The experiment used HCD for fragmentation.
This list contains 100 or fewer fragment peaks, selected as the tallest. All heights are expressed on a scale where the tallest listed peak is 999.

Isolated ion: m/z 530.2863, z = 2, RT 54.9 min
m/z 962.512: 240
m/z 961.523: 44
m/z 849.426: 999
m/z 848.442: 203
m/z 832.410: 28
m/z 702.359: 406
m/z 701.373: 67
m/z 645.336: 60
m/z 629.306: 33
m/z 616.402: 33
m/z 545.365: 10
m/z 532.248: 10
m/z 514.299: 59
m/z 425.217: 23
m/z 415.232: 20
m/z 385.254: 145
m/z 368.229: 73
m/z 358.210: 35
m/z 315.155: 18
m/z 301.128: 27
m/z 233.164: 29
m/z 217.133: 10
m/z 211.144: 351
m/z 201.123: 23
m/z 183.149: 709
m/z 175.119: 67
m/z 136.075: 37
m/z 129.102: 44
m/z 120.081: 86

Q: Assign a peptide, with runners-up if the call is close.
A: PLFGMQ(deam)PIR
P(correct): 99%

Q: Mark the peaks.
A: {"120.08": "Imm-F", "175.12": "y1+", "183.15": "a2+", "211.14": "b2+", "358.21": "b3+", "368.23": "y3-NH3+", "385.25": "y3+", "415.23": "b4+", "425.22": "y7++", "514.30": "y4+", "645.34": "y5+", "702.36": "y6+", "849.43": "y7+", "962.51": "y8+"}

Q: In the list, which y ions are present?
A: y1, y3, y4, y5, y6, y7 and y8.

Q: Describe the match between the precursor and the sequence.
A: The m/z calculates to 530.2864, so the error is -0.2 ppm.